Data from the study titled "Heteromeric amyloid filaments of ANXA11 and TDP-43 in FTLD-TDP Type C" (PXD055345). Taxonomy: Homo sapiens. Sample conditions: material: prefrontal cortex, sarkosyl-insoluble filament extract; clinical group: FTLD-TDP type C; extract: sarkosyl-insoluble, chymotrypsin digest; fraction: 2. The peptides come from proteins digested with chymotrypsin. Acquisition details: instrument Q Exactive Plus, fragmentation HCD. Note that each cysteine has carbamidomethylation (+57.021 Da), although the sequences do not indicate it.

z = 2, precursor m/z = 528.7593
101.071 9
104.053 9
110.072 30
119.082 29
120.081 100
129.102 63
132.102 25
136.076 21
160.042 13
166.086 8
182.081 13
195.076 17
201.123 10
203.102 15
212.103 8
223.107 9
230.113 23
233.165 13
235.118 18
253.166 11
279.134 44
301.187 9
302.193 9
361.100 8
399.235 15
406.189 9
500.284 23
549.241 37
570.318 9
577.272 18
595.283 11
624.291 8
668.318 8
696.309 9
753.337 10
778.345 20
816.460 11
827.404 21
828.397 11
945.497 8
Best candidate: TQPHAQDFL
Match confidence: fairly high, 90%
Elemental formula: C47H69N13O15
Calculated monoisotopic mass: 1055.5036 Da
Precursor mass error: +0.4 ppm
Bond coverage: 3 of 8
Protein match: Malonate--CoA ligase ACSF3, mitochondrial (ACSF3, Q4G176)
Protein's organism: Homo sapiens
Identified fragments: 132.102 [y1], 827.404 [y7], 230.113 [b2], 778.345 [b7], 212.103 [b2-18], 549.241 [internal PHAQD], 696.309 [internal PHAQDF], 101.071 [immonium Q], 110.072 [immonium H], 120.081 [immonium F]